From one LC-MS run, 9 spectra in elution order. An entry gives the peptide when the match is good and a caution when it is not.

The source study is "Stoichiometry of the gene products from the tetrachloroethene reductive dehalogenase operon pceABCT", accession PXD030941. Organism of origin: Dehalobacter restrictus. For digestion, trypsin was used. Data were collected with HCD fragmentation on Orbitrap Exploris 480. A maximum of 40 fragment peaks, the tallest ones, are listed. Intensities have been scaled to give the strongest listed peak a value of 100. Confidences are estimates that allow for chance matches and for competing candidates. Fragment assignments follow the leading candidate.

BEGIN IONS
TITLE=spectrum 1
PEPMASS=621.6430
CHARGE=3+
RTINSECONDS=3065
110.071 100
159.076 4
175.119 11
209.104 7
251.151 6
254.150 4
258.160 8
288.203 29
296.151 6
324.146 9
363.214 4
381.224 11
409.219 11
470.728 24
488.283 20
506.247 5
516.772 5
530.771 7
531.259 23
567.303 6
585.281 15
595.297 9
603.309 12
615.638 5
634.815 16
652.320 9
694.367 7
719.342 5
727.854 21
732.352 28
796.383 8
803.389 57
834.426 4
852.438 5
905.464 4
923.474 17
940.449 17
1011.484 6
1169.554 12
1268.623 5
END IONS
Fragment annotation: 175.119 y1, 288.203 y2, 488.283 y4, 603.309 y5, 732.352 y6, 803.389 y7, 940.449 y8, 470.728 y8^2, 1011.484 y9, 506.247 y9^2, 1169.554 y11, 585.281 y11^2, 1268.623 y12, 634.815 y12^2, 727.854 y13^2, 796.383 y14^2, 531.259 y14^3, 159.076 b2, 409.219 b4, 595.297 b5, 694.367 b6, 852.438 b8, 923.474 b9, 530.771 b10^2, 719.342 y13-17^2, 254.150 b3-18, 834.426 b8-18, 905.464 b9-18, 381.224 a4, 567.303 a5, 615.638 prec-18^3, 209.104 AH internal, 251.151 LH internal, 296.151 HW-28 internal, 324.146 HW internal, 110.071 Imm-H
Suggested sequence: GTLHWVSAAHAEDAEIR (99%)
Precursor error: +0.0 ppm; Intensity explained: 96%; Protein: Glutamine--tRNA ligase (glnS, A0A857DLR3); Measured neutral mass: 1861.907 Da

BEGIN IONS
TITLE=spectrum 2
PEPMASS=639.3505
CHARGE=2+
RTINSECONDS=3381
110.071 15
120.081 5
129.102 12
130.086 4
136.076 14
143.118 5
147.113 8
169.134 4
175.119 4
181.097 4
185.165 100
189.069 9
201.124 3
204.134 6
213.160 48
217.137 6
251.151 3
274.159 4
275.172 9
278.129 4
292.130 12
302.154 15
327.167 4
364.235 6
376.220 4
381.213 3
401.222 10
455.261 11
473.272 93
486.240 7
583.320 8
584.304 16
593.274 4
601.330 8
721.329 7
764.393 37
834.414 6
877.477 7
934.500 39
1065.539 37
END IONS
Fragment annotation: 147.113 y1, 204.134 y2, 275.172 y3, 376.220 y4, 473.272 y5, 601.330 y6, 764.393 y7, 877.477 y8, 934.500 y9, 1065.539 y10, 213.160 b2, 401.222 b4, 129.102 y1-18, 130.086 y1-17, 455.261 y5-18, 583.320 y6-18, 584.304 y6-17, 185.165 a2, 189.069 MG internal, 292.130 YQ internal, 302.154 IMG internal, 327.167 QPT internal, 136.076 Imm-Y
Suggested sequence: VIMGIYQPTAGK (99%)
Precursor error: +1.2 ppm; Intensity explained: 85%; Protein: ATP-binding cassette domain-containing protein (GQ588_05125, A0A857DH74); Measured neutral mass: 1276.686 Da

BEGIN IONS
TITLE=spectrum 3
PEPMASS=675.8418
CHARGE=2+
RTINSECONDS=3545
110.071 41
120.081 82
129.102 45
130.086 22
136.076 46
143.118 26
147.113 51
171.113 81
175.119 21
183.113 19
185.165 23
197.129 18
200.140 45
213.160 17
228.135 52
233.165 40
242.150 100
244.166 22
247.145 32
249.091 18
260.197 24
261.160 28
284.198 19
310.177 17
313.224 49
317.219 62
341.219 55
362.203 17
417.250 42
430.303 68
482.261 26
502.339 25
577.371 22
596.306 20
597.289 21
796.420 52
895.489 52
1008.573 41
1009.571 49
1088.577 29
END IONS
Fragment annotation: 147.113 y1, 260.197 y2, 249.091 b2, 129.102 y1-18, 130.086 y1-17
Suggested sequence: M[Oxidation]TGAQAIIEC[Carbamidomethyl]LK (90%)
Precursor error: +0.5 ppm; Intensity explained: 11%; Protein: Acetolactate synthase (ilvB, A0A857DJ58); Measured neutral mass: 1349.669 Da

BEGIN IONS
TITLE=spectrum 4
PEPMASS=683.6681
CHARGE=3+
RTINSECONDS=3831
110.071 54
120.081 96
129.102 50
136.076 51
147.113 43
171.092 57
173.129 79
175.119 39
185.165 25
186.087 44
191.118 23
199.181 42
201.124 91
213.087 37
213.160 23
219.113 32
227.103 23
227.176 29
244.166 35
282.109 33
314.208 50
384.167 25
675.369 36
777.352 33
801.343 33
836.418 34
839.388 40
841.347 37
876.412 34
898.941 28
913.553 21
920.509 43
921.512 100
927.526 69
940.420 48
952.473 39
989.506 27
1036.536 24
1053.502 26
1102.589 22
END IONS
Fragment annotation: 147.113 y1, 675.369 y7, 801.343 b7, 129.102 y1-18, 120.081 Imm-F
Suggested sequence: KEAPDEMPEFSLAELGASK (60%)
Measured neutral mass: 2047.982 Da

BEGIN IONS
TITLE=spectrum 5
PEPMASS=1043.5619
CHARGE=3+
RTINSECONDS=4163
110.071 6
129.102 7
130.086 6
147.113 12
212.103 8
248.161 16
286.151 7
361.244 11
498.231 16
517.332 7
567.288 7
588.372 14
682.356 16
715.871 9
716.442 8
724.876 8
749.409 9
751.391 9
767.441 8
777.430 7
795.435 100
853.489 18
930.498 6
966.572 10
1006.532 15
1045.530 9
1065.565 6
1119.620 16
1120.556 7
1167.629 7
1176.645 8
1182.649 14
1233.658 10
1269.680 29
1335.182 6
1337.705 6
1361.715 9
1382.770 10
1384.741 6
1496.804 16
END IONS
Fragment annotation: 147.113 y1, 248.161 y2, 361.244 y3, 517.332 y5, 588.372 y6, 853.489 y8, 966.572 y9, 1182.649 y11, 1269.680 y12, 1382.770 y13, 1496.804 y14, 1167.629 y23^2, 286.151 b2, 498.231 b4, 682.356 b6, 795.435 b7, 1006.532 b9, 1119.620 b10, 1176.645 b11, 1233.658 b12, 1361.715 b13, 724.876 b14^2, 930.498 b18^2, 1335.182 b26^2, 129.102 y1-18, 130.086 y1-17, 777.430 b7-18, 715.871 b14-18^2, 751.391 b15-18^2, 767.441 a7, 212.103 PN internal, 567.288 PNLGGQ internal, 110.071 Imm-H
Suggested sequence: ERPDALLPNLGGQSALNLSSELHQAGVLTK (99%)
Precursor error: +0.4 ppm; Intensity explained: 90%; Protein: Carbamoyl-phosphate synthase large subunit (carB, A0A857DFD0); Measured neutral mass: 3127.664 Da

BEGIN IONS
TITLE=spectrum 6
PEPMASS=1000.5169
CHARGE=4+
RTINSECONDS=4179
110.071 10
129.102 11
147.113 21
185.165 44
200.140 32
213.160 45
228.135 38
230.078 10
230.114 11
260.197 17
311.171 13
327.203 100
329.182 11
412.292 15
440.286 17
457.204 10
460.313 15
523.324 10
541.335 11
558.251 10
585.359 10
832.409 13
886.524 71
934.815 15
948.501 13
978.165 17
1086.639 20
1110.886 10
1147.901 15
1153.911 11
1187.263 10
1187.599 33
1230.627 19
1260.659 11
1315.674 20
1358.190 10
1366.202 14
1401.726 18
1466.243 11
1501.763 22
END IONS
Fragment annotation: 147.113 y1, 260.197 y2, 460.313 y4, 886.524 y8, 1086.639 y10, 1230.627 y22^2, 1315.674 y24^2, 1366.202 y25^2, 1401.726 y26^2, 934.815 y26^3, 1466.243 y27^2, 1501.763 y28^2, 1110.886 y31^3, 1187.263 y33^3, 213.160 b2, 327.203 b3, 440.286 b4, 541.335 b5, 129.102 y1-18, 523.324 b5-18, 185.165 a2, 412.292 a4, 200.140 LN-28 internal, 228.135 LN internal, 230.078 DN internal, 230.114 TQ internal, 311.171 NLT-18 internal, 329.182 NLT internal, 457.204 QDNV internal, 110.071 Imm-H, 1187.599 y33^3 isotope
Suggested sequence: VLNLTQDNVAEATGLSNNHISNIENNHSIPSIESLLK (90%)
Precursor error: +1.0 ppm; Intensity explained: 86%; Protein: Helix-turn-helix domain-containing protein (GQ588_01960, A0A857DE41); Measured neutral mass: 3998.038 Da

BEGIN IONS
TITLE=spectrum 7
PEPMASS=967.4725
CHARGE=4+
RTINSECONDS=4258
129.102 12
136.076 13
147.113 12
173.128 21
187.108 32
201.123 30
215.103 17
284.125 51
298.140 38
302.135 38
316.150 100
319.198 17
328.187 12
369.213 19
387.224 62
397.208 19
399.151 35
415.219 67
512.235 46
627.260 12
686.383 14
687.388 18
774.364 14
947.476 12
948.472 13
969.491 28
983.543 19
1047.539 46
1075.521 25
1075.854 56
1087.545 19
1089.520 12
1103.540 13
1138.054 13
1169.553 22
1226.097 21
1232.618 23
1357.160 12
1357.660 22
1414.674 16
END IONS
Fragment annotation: 147.113 y1, 319.198 y3, 1047.539 y9, 1169.553 y21^2, 1226.097 y22^2, 1357.160 y24^2, 1414.674 y25^2, 1075.521 y29^3, 201.123 b2, 316.150 b3, 415.219 b4, 129.102 y1-18, 983.543 y9-64, 298.140 b3-18, 397.208 b4-18, 1103.540 b20-18^2, 173.128 a2, 387.224 a4, 187.108 DV-28 internal, 215.103 DV internal, 284.125 DPA internal, 302.135 SDV internal, 328.187 DVI internal, 399.151 DPAD internal, 512.235 PADID internal, 136.076 Imm-Y, 1075.854 y29^3 isotope, 1357.660 y24^2 isotope
Suggested sequence: ISDVIDPADIDYVISNHVEQDHSGSLPEIM[Oxidation]EIATK (90%)
Precursor error: +1.1 ppm; Intensity explained: 82%; Protein: MBL fold metallo-hydrolase (GQ588_04805, A0A857DI53); Measured neutral mass: 3865.861 Da

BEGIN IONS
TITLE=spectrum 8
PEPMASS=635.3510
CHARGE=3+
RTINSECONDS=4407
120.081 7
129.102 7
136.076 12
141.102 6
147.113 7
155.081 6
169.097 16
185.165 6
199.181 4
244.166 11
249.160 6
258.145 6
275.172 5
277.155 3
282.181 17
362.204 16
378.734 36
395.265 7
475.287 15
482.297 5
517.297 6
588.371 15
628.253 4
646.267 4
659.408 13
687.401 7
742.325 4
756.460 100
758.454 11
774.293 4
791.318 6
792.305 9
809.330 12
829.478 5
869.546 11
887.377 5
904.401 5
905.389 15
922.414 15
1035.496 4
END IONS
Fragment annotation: 147.113 y1, 275.172 y2, 362.204 y3, 475.287 y4, 588.371 y5, 659.408 y6, 756.460 y7, 378.734 y7^2, 869.546 y8, 277.155 b2, 809.330 b7, 922.414 b8, 1035.496 b9, 129.102 y1-18, 258.145 y2-17, 791.318 b7-18, 792.305 b7-17, 904.401 b8-18, 905.389 b8-17, 249.160 a2, 141.102 PA-28 internal, 169.097 PA internal, 282.181 IPA internal, 395.265 IIPA internal, 482.297 PAILS internal, 136.076 Imm-Y
Suggested sequence: YLDNSSELIIPAILSQK (99%)
Precursor error: +0.5 ppm; Intensity explained: 81%; Protein: D-alanine--D-alanine ligase (ddl, A0A857DIT1); Measured neutral mass: 1903.031 Da

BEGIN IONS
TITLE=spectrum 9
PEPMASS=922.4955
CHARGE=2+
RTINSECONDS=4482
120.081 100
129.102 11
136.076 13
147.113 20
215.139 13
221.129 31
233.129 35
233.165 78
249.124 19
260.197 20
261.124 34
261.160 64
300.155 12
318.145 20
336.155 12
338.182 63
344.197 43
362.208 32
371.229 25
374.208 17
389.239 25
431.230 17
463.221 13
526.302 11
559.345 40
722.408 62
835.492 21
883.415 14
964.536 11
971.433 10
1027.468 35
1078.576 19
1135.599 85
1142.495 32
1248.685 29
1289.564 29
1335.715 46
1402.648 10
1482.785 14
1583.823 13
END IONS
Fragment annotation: 147.113 y1, 260.197 y2, 389.239 y3, 559.345 y5, 722.408 y6, 835.492 y7, 964.536 y8, 1078.576 y9, 1135.599 y10, 1248.685 y11, 1335.715 y12, 1482.785 y13, 1583.823 y14, 261.160 b2, 362.208 b3, 129.102 y1-18, 371.229 y3-18, 344.197 b3-18, 233.165 a2, 215.139 LT internal, 221.129 TF-28 internal, 249.124 TF internal, 300.155 GIE internal, 318.145 TFS-18 internal, 336.155 TFS internal, 463.221 EIYG internal, 120.081 Imm-F, 136.076 Imm-Y
Suggested sequence: FLTFSLGNEIYGIEIK (99%)
Precursor error: -0.2 ppm; Intensity explained: 74%; Protein: Chemotaxis protein CheW (GQ588_04660, A0A857DGF7); Measured neutral mass: 1842.976 Da
Probable second peptide in the scan: LMEMLNQAGIPYLFDGSSTELDYR, charge 3, m/z 921.77; its peaks: 338.182 y2, 883.415 y7, 1027.468 y9, 1142.495 y10, 1289.564 y11, 1402.648 y12